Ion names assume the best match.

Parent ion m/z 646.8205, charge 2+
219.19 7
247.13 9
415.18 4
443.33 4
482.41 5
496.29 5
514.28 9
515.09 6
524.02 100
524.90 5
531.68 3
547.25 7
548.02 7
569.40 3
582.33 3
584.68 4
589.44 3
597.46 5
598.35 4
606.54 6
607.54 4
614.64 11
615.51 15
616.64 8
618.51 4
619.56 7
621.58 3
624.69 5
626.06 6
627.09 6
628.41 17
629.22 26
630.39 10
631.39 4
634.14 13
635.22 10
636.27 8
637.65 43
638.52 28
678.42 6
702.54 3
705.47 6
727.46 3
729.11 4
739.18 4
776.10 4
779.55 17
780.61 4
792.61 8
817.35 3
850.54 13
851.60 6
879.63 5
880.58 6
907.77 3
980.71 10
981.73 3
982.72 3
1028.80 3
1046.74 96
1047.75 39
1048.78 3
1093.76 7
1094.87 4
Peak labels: 621.58 (y5), 678.42 (y6), 779.55 (y7), 850.54 (y8), 1046.74 (y10), 524.02 (y10++), 247.13 (b2), 443.33 (b4), 514.28 (b5), 615.51 (b6), 496.29 (b5-H2O), 597.46 (b6-H2O), 219.19 (a2), 637.65 (parent-H2O++), 616.64 (b6 isotope), 780.61 (y7 isotope), 851.60 (y8 isotope), 1047.75 (y10 isotope)
ID: M(+15.99)VPVATGDM(+15.99)ALR, probability 0.90
Elemental formula: C53H93N15O18S2; Calculated monoisotopic mass: 1291.6264 Da; Explained intensity: 56%; Backbone bonds with an ion: 5 of 11; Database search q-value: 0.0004; Residues whose order the peaks leave open: M1-V2, P3-V4, D8-R12

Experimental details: The sample comes from Selaginella moellendorffii. Conditions of this sample: run type: fraction series; material: green tissue; extract: native protein extract, size exclusion chromatography; fraction: SEC fraction 05. Digestion: trypsin. The mass spectrometer was Orbitrap Fusion Lumos. Fragment masses are of low resolution, good to about 0.5 m/z.